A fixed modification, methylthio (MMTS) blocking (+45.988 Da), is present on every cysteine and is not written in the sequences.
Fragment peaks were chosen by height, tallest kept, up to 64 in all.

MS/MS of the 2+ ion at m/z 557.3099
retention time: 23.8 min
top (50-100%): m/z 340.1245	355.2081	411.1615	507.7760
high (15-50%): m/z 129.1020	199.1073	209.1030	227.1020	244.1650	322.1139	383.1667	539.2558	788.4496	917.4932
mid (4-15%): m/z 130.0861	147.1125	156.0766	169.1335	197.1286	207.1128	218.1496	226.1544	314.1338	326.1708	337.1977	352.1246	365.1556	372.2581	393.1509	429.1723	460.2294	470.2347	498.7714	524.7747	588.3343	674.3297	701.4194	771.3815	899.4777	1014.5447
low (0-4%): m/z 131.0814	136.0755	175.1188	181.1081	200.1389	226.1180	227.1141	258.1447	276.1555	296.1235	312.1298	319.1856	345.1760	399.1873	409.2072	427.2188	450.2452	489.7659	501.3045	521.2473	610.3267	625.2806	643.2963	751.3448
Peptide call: VPESISEKPK
Est. probability: 99%
Next best: none
Modifications: none; Calculated monoisotopic mass: 1112.6077 Da; Explained intensity: 37%; Cleavages seen: 9 of 9; Neutral mass: 1112.605 Da
Peaks accounted for: y9^2+ = 507.7760, y7 = 788.4496, y8 = 917.4932, y1-18 = 129.1020, y2 = 244.1650, y9-18^2+ = 498.7714, y5 = 588.3343, y9 = 1014.5447, a2 = 169.1335, y1 = 147.1125, int(PES) = 314.1338, b2 = 197.1286, y6 = 701.4194, y1-17 = 130.0861, y2-18 = 226.1544, y3 = 372.2581, b3 = 326.1708, y8-18 = 899.4777, int(PES-18) = 296.1235, y8-18^2+ = 450.2452, int(SEK) = 345.1760, int(PESISE) = 643.2963, y4 = 501.3045, b8-17^2+ = 427.2188

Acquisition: The sample was sourced from Marchantia polymorpha. Protein cleavage by trypsin. The measurements used Orbitrap Exploris 480 as the mass spectrometer and HCD for fragmentation.